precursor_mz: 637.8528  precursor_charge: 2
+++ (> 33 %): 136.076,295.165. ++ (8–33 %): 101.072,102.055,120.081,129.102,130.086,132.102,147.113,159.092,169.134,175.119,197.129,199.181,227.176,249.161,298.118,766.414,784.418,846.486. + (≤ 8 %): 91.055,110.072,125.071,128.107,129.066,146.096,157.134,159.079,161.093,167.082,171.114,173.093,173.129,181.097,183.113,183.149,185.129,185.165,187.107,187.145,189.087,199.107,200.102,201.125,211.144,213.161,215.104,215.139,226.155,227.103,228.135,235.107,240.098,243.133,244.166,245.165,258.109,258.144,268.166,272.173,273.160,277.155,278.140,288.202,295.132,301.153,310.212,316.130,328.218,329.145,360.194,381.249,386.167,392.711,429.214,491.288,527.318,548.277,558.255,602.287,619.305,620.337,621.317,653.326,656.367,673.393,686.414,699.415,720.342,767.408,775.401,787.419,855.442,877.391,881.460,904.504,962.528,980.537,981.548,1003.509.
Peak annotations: imm(Y) 136.076, y2 295.165, b7 784.418, y1 132.102, a2 199.181, imm(Q) 101.072, b7-H2O 766.414, imm(E) 102.055, b2 227.176, y4 491.288, b7-NH3 767.408, b5 527.318, internal-QEQ 386.167, b4-H2O 381.249, b3-H2O 310.212, b9 980.537, internal-PVY 360.194, b6 656.367, b3 328.218, b9-H2O 962.528, b8 881.460, y2-H2O 277.155, internal-AQE 329.145
Peptide call: LLTAQEQPVYI
How sure: 0.99
Could also be: -
Molecular formula: C59H95N13O18
Theoretical neutral mass: 1273.6918 Da
Cleavages seen: 8 of 10
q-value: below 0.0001
Precursor neutral mass: 1273.691 Da
Order not fixed by the main ion series: A4-Q5

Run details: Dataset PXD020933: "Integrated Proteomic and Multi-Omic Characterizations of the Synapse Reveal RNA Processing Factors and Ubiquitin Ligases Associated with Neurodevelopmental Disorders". Species in the dataset: Homo sapiens and Mus musculus. Sample details: strain: hiPSC-derived induced neurons; material: induced neurons; time: 3 weeks; extract: postsynaptic density fraction. The proteins underwent trypsin digestion. Instrument = Q Exactive; fragmentation = HCD.